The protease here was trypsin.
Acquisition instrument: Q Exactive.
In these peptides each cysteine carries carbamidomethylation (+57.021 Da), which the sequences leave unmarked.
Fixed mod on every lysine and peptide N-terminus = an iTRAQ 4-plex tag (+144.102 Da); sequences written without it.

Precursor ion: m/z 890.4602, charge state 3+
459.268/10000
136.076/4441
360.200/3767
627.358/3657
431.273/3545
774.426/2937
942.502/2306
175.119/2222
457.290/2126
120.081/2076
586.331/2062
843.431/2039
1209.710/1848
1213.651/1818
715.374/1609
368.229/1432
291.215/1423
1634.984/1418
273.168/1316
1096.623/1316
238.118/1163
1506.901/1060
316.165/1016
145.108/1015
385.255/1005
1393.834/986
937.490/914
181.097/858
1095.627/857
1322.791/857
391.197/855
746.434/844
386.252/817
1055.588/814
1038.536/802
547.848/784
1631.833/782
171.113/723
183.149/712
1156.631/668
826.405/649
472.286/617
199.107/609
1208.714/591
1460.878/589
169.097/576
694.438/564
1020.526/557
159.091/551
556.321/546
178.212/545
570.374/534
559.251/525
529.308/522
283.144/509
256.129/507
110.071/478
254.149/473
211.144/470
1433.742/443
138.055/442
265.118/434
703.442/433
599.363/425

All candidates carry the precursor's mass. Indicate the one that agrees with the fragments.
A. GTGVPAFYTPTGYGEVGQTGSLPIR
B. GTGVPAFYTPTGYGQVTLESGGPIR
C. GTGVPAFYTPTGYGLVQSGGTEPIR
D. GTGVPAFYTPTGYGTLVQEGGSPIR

Option D. Matched b and y ion counts: 13 for A, 15 for B, 13 for C and 20 for D.

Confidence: very high, 99%
Assigned peaks: 120.081 -> F immonium, 136.076 -> Y immonium, 145.108 -> whole tag, 169.097 -> int PA, 171.113 -> int TP-CO, 175.119 -> y1, 181.097 -> int TP-H2O, 183.149 -> int PI-CO, 199.107 -> int TP, 211.144 -> int PI, 238.118 -> int PTG-H2O, 254.149 -> int GVP, 256.129 -> int PTG, 265.118 -> int YT, 316.165 -> int PAF, 360.200 -> b3, 368.229 -> y3-NH3, 385.255 -> y3, 431.273 -> a4, 459.268 -> b4, 472.286 -> y4, 529.308 -> y5, 556.321 -> b5, 586.331 -> y6, 599.363 -> a6, 627.358 -> b6, 715.374 -> y7, 746.434 -> a7, 774.426 -> b7, 826.405 -> y8-NH3, 843.431 -> y8, 937.490 -> b8, 942.502 -> y9, 1020.526 -> b9-H2O, 1038.536 -> b9, 1055.588 -> y10, 1156.631 -> y11, 1213.651 -> y12, 1433.742 -> y14, 1631.833 -> y16